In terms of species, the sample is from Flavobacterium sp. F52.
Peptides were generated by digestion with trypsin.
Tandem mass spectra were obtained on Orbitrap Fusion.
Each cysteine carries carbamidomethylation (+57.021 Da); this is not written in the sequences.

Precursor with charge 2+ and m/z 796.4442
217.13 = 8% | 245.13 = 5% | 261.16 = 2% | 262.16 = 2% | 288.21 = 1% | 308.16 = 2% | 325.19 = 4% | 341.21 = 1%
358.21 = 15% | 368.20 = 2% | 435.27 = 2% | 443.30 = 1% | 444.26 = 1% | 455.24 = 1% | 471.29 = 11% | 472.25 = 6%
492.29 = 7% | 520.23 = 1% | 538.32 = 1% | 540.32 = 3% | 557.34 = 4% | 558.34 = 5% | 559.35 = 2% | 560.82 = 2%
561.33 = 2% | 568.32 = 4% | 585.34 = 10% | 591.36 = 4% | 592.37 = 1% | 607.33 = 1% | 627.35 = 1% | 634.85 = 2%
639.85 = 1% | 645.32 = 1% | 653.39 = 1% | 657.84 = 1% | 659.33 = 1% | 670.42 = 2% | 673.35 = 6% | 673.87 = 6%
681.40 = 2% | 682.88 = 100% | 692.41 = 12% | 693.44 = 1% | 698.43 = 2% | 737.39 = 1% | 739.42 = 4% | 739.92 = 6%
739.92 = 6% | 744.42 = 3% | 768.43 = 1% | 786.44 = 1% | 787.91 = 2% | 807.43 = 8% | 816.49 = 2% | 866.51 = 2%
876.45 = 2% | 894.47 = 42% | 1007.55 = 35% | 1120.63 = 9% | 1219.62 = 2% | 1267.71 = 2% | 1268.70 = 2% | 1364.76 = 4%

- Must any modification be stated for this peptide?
  Nope.

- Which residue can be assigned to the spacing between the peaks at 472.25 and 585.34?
  The spacing of 113.09 matches leucine or isoleucine (L/I), whose residue mass is 113.08.

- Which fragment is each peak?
    217.13 int. PF-CO
  245.13 int. PF
  261.16 int. FL
  288.21 y2
  308.16 b3-NH3
  325.19 b3
  358.21 int. LPF
  435.27 y3
  444.26 a4
  471.29 int. LPFL
  472.25 b4
  492.29 y4
  557.34 a5
  560.82 y10++
  568.32 b5-NH3
  585.34 b5
  591.36 y5
  670.42 a6
  673.35 int. PFLLSD
  673.87 y12-H2O++
  681.40 b6-NH3
  682.88 y12++
  692.41 y6
  698.43 b6
  739.42 y13++
  739.92 y13++ iso1
  739.92 y13++ iso1
  768.43 b7-NH3
  807.43 y7
  876.45 y8-H2O
  894.47 y8
  1007.55 y9
  1120.63 y10
  1267.71 y11
  1364.76 y12

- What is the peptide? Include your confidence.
  NLPFLLSDTVGFIR
Reliability: 99%

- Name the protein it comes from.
  GTPase HflX (hflX, A0A246GCQ5, Flavobacterium columnare), residues 245 to 258; it is shared, with other genes numbering 1.